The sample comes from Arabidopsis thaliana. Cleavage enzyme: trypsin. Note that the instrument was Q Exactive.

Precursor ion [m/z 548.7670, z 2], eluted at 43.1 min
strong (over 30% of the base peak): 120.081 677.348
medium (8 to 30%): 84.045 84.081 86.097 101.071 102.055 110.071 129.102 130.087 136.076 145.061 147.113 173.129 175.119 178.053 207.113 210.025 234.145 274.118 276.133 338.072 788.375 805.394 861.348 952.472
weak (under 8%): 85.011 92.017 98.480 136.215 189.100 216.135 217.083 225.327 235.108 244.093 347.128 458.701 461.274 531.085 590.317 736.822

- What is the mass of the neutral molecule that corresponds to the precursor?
  Using (m/z − 1.00728) × 2, the mass is 1095.519 Da.

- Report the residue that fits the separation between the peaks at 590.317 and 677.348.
  The gap equals 87.031 and corresponds to serine (S), which has a residue mass of 87.032.

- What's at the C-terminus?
  Lysine (K).

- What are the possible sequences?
    GSFQSENLSK (prob. 0.99)

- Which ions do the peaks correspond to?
  imm E-H2O (84.045), imm K-NH3 (84.081), imm L/I (86.097), imm Q (101.071), imm E (102.055), imm F (120.081), y1-H2O (129.102), y1-NH3 (130.087), b2 (145.061), y1 (147.113), int(SF-CO) (207.113), y2-H2O (216.135), int(SE) (217.083), y2 (234.145), int(SF) (235.108), int(EN) (244.093), b3-H2O (274.118), int(FQ) (276.133), y4 (461.274), y5 (590.317), y6 (677.348), y7-NH3 (788.375), y8 (952.472)

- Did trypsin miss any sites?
  No missed sites.

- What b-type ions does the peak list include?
  b2.